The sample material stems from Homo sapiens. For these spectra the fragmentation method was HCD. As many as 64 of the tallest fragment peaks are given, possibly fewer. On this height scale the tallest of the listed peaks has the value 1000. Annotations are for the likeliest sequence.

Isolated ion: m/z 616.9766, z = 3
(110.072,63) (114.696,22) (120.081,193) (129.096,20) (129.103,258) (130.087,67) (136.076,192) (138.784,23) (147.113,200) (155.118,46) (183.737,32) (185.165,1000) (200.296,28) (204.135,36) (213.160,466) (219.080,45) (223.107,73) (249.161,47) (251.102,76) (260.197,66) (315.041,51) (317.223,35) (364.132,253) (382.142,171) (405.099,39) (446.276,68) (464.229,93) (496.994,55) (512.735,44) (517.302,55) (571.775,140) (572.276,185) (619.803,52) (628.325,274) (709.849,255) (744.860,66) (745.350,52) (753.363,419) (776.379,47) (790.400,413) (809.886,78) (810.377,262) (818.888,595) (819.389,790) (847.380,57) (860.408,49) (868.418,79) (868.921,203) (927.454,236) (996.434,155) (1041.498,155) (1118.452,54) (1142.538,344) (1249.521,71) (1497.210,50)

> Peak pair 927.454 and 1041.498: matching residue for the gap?
The gap comes to 114.044. The residue that fits is asparagine (N), residue mass 114.043.

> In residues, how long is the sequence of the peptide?
Residue count: 16.

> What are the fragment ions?
y1 (147.113); y2 (260.197); y4 (517.302); y7 (790.400); y8 (927.454); y8²⁺ (464.229); y9 (1041.498); y10 (1142.538); y10²⁺ (571.775); y11²⁺ (628.325); y12²⁺ (709.849); y13²⁺ (753.363); y14²⁺ (818.888); y15²⁺ (868.418); b2 (213.160); y1-H2O (129.103); y1-NH3 (130.087); y9-NH3²⁺ (512.735); y11-NH3²⁺ (619.803); y13-NH3²⁺ (744.860); y14-H2O²⁺ (809.886); y14-NH3²⁺ (810.377); a2 (185.165); int(MS) (219.080); int(SY-CO) (223.107); int(SY) (251.102); int(MSY-H2O) (364.132); int(MSY) (382.142); immonium H (110.072); immonium Y (136.076); y10²⁺ 13C (572.276); y14²⁺ 13C (819.389)

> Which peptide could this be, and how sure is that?
- IVMSYITNHGSEEQIK [99%]

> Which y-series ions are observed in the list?
y1, y2, y4, y7, y8, y9, y10, y11, y12, y13, y14 and y15.

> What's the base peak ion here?
The peak at m/z 185.165 comes from a2, that is, the first 2 residues (IV), charge 1+, minus CO.

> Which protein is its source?
Long-chain specific acyl-CoA dehydrogenase, mitochondrial (ACADL, P28330), residues 140 to 155.

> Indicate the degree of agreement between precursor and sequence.
Taking 616.9769 as the calculated m/z, the error equals -0.4 ppm.